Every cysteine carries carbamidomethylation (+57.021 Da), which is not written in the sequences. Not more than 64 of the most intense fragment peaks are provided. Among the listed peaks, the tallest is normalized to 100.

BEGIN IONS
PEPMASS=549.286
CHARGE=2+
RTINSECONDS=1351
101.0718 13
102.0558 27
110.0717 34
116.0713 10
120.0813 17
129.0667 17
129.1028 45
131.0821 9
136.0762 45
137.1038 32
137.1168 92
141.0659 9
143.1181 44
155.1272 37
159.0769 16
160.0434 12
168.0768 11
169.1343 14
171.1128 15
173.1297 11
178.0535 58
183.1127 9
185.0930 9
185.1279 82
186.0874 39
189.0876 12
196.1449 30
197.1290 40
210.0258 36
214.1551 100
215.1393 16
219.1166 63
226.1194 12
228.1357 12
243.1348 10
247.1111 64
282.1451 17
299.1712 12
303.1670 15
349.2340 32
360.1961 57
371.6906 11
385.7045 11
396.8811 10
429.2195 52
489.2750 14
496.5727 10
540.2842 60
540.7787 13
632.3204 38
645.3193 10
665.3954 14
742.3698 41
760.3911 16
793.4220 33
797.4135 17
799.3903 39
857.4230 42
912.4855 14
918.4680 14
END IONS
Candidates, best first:
  QGLGPSGTSGAR(+10) (confident)
Mods: a heavy SILAC label on R12; Theoretical neutral mass: 1096.5501 Da; Matched intensity: 22%; Bond coverage: 6 of 11; From protein: General transcription factor 3C polypeptide 5 (GTF3C5, Q9Y5Q8)
Ion assignments:
- 185.1279: y1
- 540.2842: b6
- 742.3698: y8
- 186.0874: b2
- 799.3903: y9
- 282.1451: b3-NH3
- 912.4855: y10
- 540.7787: p-NH3^2+
- 101.0718: a1
- 228.1357: int GLG
- 299.1712: b3
- 371.6906: y8^2+
- 168.0768: b2-H2O
- 645.3193: y7

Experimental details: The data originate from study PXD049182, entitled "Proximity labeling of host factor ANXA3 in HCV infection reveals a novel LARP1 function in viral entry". Recorded for this sample: organism: Homo sapiens; hepatitis C virus; strain: Huh7.5; material: cell lysate streptavidin pull-down; extract: biotinylated proteins, streptavidin enrichment, in-gel trypsin digest. The protein sample was treated with trypsin for digestion. Spectra from Q Exactive, fragmentation method HCD.